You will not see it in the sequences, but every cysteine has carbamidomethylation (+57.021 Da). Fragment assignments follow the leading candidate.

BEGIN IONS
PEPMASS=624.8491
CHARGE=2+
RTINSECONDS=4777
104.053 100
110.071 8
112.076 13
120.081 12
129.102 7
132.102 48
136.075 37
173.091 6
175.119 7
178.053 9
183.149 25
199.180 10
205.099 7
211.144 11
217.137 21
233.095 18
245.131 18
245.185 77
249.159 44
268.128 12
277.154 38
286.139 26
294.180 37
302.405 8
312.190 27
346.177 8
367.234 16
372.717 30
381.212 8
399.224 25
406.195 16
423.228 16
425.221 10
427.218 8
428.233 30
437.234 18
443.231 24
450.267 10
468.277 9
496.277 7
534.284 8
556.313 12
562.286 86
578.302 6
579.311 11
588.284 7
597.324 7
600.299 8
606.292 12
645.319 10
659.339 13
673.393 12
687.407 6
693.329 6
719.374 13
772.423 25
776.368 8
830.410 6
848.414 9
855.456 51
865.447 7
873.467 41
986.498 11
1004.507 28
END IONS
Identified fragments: 132.102 (y1+ +L), 245.185 (y2+ +L), 687.407 (y6+), 277.154 (b2+ +YL), 406.195 (b3+ +E), 562.286 (b4+ +K[Formyl]), 659.339 (b5+ +P), 772.423 (b6+ +I), 873.467 (b7+ +T), 437.234 (b7++), 1004.507 (b8+ +M), 855.456 (b7-H2O+), 428.233 (b7-H2O++), 986.498 (b8-H2O+), 249.159 (a2+), 534.284 (a4+), 183.149 (PI-CO internal), 205.099 (TM-CO internal), 211.144 (PI internal), 217.137 (ML-CO internal), 233.095 (TM internal), 245.131 (ML internal), 268.128 (EK[Formyl]-H2O internal), 286.139 (EK[Formyl] internal), 294.180 (PIT-H2O internal), 312.190 (PIT internal), 346.177 (ITM internal), 367.234 (K[Formyl]PI internal), 381.212 (LEK[Formyl]-H2O internal), 399.224 (LEK[Formyl] internal), 443.231 (PITM internal), 468.277 (K[Formyl]PIT internal), 496.277 (LEK[Formyl]P internal), 556.313 (PITML internal), 104.053 (imm. M), 136.075 (imm. Y)
Call: YLEK[Formyl]PITMLL (0.85)
PTMs: formylation on K4; Molecular formula: C59H97N11O16S; Calculated mass: 1247.6835 Da; Error: +0.1 ppm; Matched intensity: 78%; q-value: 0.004; Species: Mus musculus; Neutral mass: 1247.684 Da; Order taken from the database: Y1-L2

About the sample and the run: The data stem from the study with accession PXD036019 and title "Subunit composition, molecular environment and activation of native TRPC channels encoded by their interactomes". The study covers Mus musculus and Rattus norvegicus. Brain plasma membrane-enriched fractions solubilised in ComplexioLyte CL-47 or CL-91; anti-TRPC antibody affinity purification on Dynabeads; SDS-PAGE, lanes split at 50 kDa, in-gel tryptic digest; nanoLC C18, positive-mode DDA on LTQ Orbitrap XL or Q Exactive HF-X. The sample: material: brain plasma membrane-enriched fraction; genotype: TRPC1 knockout; treatment: affinity purification with anti-TRPC1 antibodies (1A+1B); extract: solubilised in ComplexioLyte CL-91. Proteolysis was carried out with trypsin.